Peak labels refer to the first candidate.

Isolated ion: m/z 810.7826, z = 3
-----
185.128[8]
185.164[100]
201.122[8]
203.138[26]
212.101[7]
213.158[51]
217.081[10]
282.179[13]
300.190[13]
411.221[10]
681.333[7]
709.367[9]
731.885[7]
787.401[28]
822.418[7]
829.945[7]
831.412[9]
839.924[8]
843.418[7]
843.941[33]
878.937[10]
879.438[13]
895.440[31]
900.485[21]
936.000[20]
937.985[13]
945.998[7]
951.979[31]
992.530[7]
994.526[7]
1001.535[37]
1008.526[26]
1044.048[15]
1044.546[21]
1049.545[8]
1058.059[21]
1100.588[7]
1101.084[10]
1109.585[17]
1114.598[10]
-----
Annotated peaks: {"y2+": 203.138, "y20++": 1109.585, "b2+": 213.158, "b3+": 300.190, "b19++": 1058.059, "b20++": 1114.598, "y2-H2O+": 185.128, "y20-H2O++": 1100.588, "b3-H2O+": 282.179, "b4-H2O+": 411.221, "b19-NH3++": 1049.545, "a2+": 185.164, "internal-LS": 201.122, "internal-PN": 212.101, "internal-SE": 217.081, "y20-H2O++ isotope": 1101.084}
Shortlist:
- VLSEPNPRPVFGIC[Carbamidomethyl]LGHQLLAL (0.60)
Neutral mass: 2429.326 Da

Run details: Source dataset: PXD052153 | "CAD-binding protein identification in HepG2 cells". The sample under study is from Homo sapiens. Recorded for this sample: strain: HepG2; material: cell lysate; genotype: stable expression of FLAG-tagged CAD; treatment: pull-down with bait FLAG-CAD; extract: anti-FLAG M2 affinity purification, on-bead tryptic digest. The peptides come from proteins digested with trypsin. Mass spectrometer: Q Exactive. Fragmentation method: HCD.